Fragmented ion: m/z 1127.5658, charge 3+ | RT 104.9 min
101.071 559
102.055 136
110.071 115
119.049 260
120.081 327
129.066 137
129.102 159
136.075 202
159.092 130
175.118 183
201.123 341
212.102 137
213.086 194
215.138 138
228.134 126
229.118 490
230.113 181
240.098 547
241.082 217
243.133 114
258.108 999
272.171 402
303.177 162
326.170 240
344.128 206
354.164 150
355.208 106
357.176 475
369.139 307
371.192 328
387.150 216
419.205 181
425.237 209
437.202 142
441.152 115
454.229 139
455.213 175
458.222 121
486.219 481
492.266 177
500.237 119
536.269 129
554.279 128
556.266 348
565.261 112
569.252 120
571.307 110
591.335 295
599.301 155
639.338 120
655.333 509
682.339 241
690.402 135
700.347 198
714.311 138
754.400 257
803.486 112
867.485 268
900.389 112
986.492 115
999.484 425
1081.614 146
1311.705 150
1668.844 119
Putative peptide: VEQELTPDMLQEWLDELTETLLVVHM(+15.99)PR
Confidence in the match: 0.99
Calculated monoisotopic mass: 3379.6680 Da; Precursor mass error: +2.2 ppm; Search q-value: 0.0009; Protein: Antithrombin-III (SERPINC1, P41361); Species: Bos taurus; Neutral mass: 3379.676 Da
Fragment ions: imm(Q) 101.071; imm(E) 102.055; imm(H) 110.071; imm(W) 159.092; y1+ 175.118; a2+ 201.123; b2+ 229.118; y2+ 272.171; int. PDM 344.128; y3-CH4SO+ 355.208; b3+ 357.176; int. EQE-H2O 369.139; int. QEL 371.192; int. EQE 387.150; y3+ 419.205; a4+ 458.222; b4+ 486.219; y4-CH4SO+ 492.266; int. EQEL 500.237; y4+ 556.266; a5+ 571.307; y5-CH4SO+ 591.335; b5+ 599.301; y5+ 655.333; b6-H2O+ 682.339; y6-CH4SO+ 690.402; b6+ 700.347; int. PDMLQE 714.311; y6+ 754.400; y7-CH4SO+ 803.486; y7+ 867.485; y9+ 1081.614; y11+ 1311.705; y14+ 1668.844

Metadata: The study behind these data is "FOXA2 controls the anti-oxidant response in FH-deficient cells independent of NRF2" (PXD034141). Species of origin: Mus musculus. Proteins were cut into peptides with trypsin. Instrument = Q Exactive HF; fragmentation = HCD.